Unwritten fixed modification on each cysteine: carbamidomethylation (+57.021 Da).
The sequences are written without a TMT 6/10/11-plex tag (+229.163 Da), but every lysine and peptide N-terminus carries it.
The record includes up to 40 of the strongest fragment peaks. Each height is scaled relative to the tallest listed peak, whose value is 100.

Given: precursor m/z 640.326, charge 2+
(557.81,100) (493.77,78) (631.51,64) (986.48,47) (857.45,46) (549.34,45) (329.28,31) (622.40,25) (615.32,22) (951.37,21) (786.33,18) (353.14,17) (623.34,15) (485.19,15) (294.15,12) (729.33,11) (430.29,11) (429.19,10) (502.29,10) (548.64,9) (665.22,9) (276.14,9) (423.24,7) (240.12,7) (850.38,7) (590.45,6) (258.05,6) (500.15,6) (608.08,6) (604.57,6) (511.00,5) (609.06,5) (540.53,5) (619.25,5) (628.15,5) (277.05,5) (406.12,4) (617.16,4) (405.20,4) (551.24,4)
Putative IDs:
1. VTGQNQEQF 99%
Formula: C52[13C]4H87N14[15N]O19
Calculated monoisotopic mass: 1278.6407 Da
Matched intensity: 43%
Cleavages seen: 6 of 8
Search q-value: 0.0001
Species: Rattus norvegicus
Observed mass: 1278.637 Da
Cleavage: one end was not made by the enzyme
Order not shown by the fragments: G3-Q4, Q8-F9
Peak annotations:
276.14	y2-H2O
294.15	y2
329.28	b1
405.20	y3-H2O
406.12	y3-NH3
423.24	y3
430.29	b2
551.24	y4
615.32	b4
631.51	precursor-H2O^2
665.22	y5
729.33	b5
850.38	y7
857.45	b6
951.37	y8
986.48	b7

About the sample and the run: The specimen is from Rattus norvegicus. Recorded for this sample: strain: Han Wistar (RjHan:WI); time: 12 weeks on diet; diet: CDAA and CSAA animals mixed in one TMT plex. Digestion: trypsin. Setup: Orbitrap Fusion Lumos, CID. Expect fragment mass errors of up to 0.5 m/z.